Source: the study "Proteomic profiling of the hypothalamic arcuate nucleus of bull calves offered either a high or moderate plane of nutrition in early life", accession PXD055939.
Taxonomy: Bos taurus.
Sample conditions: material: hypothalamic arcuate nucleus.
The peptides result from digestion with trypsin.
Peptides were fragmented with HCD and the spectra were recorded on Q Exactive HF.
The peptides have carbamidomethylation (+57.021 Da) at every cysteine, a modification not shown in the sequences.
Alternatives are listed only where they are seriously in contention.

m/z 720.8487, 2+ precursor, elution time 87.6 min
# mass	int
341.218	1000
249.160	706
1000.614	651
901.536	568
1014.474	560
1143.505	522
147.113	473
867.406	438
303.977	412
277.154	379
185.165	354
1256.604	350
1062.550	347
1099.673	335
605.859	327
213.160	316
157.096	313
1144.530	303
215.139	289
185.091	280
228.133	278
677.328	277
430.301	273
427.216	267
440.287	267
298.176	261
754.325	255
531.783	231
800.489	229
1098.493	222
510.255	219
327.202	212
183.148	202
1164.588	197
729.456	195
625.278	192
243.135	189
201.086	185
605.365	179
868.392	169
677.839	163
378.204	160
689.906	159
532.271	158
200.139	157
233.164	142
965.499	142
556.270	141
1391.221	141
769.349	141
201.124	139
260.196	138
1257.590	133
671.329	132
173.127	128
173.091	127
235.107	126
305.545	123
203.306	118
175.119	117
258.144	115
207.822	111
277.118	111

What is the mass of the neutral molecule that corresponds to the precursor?
1439.683 Da = 2 × (m/z − 1.00728).

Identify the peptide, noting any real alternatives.
SPIEFLEDAYEK
Chance of being right: 0.99
Alternative assignments: none

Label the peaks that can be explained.
y8 at 1014.47; y9 at 1143.51; y1 at 147.11; y7 at 867.41; y10 at 1256.60; a2 at 157.10; b2 at 185.09; y11++ at 677.33; b4 at 427.22; b3 at 298.18; y6 at 754.33; y4 at 510.26; y5 at 625.28; b5-H2O at 556.27; y2-H2O at 258.14
Apparently also in the isolation window: IVQVVTAEAVAVLK [z=2] - b2 at 213.16; y2 at 260.20; b3 at 341.22; y4 at 430.30; b4 at 440.29; y8 at 800.49; y9 at 901.54; y11 at 1099.67